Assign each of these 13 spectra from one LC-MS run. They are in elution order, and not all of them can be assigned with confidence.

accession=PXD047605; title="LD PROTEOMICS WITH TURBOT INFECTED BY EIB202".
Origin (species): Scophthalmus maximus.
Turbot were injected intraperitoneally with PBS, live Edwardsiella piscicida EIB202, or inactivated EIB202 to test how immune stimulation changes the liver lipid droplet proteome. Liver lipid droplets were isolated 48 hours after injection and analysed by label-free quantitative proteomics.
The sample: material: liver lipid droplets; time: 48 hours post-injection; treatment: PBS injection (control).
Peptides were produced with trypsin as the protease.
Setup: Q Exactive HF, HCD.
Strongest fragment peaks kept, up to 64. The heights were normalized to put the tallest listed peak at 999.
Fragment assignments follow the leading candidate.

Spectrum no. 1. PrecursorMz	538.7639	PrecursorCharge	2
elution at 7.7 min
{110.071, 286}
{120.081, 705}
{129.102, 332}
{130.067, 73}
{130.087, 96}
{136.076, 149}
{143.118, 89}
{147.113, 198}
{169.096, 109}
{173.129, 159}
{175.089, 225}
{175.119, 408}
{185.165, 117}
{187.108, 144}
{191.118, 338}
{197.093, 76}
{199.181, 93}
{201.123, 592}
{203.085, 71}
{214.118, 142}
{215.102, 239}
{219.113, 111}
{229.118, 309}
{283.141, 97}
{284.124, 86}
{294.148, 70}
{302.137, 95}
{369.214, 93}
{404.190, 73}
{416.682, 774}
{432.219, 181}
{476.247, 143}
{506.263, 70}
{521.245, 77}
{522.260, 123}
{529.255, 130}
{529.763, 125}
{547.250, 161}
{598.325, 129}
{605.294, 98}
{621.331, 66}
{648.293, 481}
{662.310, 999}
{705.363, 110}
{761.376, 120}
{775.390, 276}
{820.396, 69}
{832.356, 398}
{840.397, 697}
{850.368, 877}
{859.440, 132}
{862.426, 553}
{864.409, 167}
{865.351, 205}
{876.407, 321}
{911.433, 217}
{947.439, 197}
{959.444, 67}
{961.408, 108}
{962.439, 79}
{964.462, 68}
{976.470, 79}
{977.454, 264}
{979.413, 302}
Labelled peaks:
- a2, 173.129
- y1, 175.119
- b2, 201.123
- y3, 432.219
- p-H2O 2+, 529.763
- y6, 761.376
- y7, 876.407
- y8-H2O, 959.444
- y8, 977.454
Peptide: VTDSLEQER
Confidence: leaning, 75%

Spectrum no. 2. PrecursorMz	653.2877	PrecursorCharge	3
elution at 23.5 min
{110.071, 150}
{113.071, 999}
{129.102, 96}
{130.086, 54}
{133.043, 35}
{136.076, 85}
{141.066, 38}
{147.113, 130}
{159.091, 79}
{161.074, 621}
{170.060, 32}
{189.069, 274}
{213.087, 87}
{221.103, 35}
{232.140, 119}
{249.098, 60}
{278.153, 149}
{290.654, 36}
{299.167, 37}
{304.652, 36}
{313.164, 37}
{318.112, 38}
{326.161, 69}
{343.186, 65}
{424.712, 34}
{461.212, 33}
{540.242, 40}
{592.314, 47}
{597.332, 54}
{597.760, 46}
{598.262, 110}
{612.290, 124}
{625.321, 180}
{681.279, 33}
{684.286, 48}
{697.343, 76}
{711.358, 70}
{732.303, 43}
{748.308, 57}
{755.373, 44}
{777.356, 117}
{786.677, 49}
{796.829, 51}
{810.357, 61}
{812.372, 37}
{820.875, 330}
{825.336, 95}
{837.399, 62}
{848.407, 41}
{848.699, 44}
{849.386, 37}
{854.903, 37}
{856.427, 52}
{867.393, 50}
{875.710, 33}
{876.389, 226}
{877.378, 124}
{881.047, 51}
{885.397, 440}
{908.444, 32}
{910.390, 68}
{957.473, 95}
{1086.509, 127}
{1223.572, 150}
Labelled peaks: no ion series assigned
Peptide: none found
Part of the spectrum fits: WRPGQPDAWTNHGLGPGDEDC[Carbamidomethyl]AHLHNDGR, 5+, precursor 653.89. Ions: y2 232.140, b2 343.186, y4 461.212, b5 625.321, y6 711.358, b7 837.399, y7 848.407

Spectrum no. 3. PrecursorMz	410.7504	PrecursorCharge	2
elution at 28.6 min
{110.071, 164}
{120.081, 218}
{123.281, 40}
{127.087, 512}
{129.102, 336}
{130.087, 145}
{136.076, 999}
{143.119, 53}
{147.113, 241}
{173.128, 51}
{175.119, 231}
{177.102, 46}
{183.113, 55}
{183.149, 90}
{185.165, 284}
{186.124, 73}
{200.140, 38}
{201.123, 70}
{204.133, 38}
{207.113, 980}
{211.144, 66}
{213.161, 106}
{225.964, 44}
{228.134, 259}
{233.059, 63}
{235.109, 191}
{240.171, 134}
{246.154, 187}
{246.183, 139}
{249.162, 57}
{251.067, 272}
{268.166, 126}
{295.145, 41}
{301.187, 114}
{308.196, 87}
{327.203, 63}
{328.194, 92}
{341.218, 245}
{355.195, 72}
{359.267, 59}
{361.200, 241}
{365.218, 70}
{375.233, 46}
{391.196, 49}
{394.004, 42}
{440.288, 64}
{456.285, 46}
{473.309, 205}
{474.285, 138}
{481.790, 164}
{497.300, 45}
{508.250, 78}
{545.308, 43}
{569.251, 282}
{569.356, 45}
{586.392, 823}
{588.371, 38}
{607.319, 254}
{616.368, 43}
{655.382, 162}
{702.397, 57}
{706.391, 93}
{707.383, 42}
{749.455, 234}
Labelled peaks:
- y1-H2O, 129.102
- y1-NH3, 130.087
- Y immonium, 136.076
- y1, 147.113
- a2, 207.113
- b2, 235.109
- y2, 246.183
- int NLV, 327.203
- int LNL, 341.218
- y3, 359.267
- y6 2+, 375.233
- int YLN, 391.196
- int LNLV, 440.288
- y4-NH3, 456.285
- y4, 473.309
- y5, 586.392
- y6, 749.455
Peptide: AYLNLVK
Confidence: fairly confident, 95%
Order not fixed by the main ion series: none

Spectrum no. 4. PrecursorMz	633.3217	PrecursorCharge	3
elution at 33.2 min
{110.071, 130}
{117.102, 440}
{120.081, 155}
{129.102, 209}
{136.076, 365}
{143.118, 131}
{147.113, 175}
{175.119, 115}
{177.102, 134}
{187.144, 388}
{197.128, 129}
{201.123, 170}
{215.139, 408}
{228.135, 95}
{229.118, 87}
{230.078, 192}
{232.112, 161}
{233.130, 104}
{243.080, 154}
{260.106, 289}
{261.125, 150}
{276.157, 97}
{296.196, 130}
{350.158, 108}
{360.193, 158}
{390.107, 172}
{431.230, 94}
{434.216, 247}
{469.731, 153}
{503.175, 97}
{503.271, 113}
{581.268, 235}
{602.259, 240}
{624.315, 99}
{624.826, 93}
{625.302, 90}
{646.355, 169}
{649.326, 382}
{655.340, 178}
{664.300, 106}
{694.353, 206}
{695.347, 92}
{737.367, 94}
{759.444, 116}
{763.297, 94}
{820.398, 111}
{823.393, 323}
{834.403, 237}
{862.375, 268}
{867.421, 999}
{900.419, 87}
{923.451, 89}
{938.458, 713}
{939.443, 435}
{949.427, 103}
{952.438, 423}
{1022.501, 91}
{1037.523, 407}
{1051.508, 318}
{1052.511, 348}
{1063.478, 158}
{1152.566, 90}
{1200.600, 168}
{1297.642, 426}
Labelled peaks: no ion series assigned
Peptide: not identified

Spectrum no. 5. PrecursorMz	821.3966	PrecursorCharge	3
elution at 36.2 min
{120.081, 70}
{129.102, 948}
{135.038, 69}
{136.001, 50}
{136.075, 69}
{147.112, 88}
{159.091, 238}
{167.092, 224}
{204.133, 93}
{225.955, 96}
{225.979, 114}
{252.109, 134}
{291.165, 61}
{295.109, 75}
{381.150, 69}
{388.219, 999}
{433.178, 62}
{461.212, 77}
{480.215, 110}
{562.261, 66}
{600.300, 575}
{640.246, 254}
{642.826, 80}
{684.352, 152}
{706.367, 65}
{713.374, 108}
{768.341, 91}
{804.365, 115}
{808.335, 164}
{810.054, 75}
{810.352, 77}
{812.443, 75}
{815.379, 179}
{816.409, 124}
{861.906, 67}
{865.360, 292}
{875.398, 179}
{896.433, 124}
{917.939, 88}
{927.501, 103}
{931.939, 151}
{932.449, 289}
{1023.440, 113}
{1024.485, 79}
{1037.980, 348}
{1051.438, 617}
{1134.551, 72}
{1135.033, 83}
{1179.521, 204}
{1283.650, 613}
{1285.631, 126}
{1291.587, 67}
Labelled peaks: no ion series assigned
Peptide: unidentified

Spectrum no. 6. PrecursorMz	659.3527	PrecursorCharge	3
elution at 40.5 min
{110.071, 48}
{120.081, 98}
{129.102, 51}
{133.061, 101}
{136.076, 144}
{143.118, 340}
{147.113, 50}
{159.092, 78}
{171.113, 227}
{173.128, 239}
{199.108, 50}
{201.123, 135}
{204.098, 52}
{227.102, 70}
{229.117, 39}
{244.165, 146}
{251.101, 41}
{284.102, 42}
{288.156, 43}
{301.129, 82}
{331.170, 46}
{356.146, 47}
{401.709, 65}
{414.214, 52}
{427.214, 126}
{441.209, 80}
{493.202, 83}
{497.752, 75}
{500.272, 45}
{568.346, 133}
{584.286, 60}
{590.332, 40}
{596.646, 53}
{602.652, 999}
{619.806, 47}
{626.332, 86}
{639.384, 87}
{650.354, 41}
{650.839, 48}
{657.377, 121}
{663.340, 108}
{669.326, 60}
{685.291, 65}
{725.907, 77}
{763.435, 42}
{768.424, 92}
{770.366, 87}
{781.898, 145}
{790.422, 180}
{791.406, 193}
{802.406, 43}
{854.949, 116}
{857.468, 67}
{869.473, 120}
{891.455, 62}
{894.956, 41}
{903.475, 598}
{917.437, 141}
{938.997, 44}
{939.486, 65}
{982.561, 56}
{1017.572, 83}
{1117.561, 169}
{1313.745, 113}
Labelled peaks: no ion series assigned
Peptide: none found

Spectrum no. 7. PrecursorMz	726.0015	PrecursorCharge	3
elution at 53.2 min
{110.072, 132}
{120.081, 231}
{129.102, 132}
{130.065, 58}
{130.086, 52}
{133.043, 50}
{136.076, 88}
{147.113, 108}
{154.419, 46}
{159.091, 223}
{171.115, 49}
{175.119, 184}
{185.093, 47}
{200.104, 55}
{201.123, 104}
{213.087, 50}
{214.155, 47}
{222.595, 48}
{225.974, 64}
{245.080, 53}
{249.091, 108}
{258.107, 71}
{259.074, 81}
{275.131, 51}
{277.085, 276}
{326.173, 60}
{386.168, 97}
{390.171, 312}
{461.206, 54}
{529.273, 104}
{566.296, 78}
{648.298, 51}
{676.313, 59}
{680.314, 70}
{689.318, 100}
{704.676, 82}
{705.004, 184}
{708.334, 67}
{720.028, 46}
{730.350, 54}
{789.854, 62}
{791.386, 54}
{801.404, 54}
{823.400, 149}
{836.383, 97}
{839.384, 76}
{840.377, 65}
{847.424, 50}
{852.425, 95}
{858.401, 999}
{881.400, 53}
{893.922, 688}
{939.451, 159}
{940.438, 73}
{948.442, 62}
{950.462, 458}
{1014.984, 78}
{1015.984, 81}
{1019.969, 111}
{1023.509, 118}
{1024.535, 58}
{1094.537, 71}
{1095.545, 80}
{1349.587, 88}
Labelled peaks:
- F immonium, 120.081
- C(cam) immonium, 133.043
- W immonium, 159.091
- y1, 175.119
- b2-CH4SO, 213.087
- a2, 249.091
- int GAE, 258.107
- b2-H2O, 259.074
- b2, 277.085
- b3-CH4SO, 326.173
- b3, 390.171
- b4, 461.206
- y5, 529.273
- y14 2+, 858.401
- y15 2+, 893.922
- y16 2+, 950.462
- y17 2+, 1014.984
Peptide: M[Oxidation]ELAPLRPWDDFC[Carbamidomethyl]PGAER
Confidence: fairly confident, 90%
Source protein: PRA1 family protein (ARL6IP5, A0A2U9C124)
Order not fixed by the main ion series: P5-C13, P14-E17

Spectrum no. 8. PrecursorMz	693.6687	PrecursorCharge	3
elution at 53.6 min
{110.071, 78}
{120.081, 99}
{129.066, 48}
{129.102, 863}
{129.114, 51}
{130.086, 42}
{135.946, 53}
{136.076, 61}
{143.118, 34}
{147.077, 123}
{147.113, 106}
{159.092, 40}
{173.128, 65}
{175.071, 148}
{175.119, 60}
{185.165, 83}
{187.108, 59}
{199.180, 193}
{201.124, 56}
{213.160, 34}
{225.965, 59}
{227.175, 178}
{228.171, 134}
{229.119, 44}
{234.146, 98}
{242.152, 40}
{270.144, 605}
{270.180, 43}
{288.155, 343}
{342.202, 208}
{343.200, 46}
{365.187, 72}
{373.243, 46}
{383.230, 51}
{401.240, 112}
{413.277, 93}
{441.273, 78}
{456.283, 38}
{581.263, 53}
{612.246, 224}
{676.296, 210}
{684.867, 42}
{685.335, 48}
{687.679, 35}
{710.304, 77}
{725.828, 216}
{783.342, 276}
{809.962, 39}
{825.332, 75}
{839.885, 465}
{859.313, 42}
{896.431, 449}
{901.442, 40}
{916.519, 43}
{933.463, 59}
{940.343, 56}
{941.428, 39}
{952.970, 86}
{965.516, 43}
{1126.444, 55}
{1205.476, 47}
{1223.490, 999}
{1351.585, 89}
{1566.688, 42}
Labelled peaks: no ion series assigned
Peptide: no peptide assigned

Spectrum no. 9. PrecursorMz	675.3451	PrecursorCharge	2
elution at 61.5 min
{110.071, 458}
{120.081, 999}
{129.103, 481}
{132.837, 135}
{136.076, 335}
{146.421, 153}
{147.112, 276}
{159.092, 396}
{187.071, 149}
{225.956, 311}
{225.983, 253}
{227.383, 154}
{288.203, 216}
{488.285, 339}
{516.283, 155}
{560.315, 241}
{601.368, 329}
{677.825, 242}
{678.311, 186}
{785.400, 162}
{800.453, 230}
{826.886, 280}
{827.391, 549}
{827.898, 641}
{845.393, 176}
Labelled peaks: no ion series assigned
Peptide: no confident match

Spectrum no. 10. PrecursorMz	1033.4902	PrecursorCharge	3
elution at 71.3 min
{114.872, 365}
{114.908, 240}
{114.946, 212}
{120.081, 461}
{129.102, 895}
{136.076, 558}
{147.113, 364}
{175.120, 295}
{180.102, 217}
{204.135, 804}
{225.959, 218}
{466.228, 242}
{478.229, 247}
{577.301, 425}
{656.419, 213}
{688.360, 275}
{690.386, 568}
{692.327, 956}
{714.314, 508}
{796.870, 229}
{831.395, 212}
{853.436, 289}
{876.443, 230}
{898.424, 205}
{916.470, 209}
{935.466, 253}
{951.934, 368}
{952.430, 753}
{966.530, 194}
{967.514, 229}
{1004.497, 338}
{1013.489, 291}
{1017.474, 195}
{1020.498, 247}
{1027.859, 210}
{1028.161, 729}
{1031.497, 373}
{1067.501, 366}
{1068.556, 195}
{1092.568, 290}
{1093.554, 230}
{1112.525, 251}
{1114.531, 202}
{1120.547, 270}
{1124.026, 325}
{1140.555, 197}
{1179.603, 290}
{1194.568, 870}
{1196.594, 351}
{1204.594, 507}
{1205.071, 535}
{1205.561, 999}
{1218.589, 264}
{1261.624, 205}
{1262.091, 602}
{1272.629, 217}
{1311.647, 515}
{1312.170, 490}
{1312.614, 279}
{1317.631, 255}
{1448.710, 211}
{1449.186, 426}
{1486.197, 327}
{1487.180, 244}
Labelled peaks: no ion series assigned
Peptide: no peptide assigned

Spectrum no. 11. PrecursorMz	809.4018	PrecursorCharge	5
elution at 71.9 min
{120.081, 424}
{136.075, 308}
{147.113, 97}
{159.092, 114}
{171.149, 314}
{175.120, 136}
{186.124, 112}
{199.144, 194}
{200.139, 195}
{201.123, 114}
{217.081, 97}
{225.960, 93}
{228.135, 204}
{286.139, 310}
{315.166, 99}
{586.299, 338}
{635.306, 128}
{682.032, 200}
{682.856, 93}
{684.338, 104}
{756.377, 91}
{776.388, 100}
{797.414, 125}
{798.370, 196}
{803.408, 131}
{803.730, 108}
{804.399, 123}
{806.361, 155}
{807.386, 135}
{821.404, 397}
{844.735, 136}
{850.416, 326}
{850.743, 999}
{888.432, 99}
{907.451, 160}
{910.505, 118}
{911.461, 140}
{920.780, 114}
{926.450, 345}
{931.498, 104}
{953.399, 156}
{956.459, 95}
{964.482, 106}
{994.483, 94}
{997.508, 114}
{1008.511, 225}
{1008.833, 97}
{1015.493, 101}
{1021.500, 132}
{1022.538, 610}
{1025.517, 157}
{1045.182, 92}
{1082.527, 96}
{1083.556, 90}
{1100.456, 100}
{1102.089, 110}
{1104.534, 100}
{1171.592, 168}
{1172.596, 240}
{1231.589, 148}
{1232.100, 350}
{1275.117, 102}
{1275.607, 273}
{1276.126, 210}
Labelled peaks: no ion series assigned
Peptide: not identified

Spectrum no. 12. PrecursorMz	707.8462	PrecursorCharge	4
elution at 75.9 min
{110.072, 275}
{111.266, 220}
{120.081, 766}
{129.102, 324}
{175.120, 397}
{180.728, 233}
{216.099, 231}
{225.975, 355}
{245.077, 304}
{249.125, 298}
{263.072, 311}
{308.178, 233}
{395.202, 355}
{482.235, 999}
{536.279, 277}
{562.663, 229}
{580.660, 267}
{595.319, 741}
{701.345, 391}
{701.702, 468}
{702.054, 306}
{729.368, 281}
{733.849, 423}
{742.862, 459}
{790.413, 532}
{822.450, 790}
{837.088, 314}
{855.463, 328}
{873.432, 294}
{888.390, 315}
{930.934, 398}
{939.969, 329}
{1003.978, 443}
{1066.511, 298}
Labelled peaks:
- H immonium, 110.072
- F immonium, 120.081
- y1, 175.120
- int DE, 245.077
- a2, 249.125
- y3, 395.202
- y4, 482.235
- y5, 595.319
- b13 2+, 701.345
- b14-H2O 2+, 742.862
- y7, 822.450
- b17-NH3 2+, 930.934
- b18 2+, 1003.978
- y9, 1066.511
Peptide: EFGGGHIKDEIFATLM[Oxidation]DELNLSGYR
Confidence: fairly confident, 90%
Order not fixed by the main ion series: E1-A13, T14-M16, D17-E18, L19-N20, G23-Y24

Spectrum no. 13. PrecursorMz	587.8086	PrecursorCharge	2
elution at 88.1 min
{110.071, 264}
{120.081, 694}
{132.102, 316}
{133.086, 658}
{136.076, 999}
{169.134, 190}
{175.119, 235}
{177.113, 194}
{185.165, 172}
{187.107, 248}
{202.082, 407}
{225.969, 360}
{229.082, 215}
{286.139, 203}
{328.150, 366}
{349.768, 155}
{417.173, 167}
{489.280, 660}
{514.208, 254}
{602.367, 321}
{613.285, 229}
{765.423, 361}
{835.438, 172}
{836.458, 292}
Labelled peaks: no ion series assigned
Peptide: no reliable match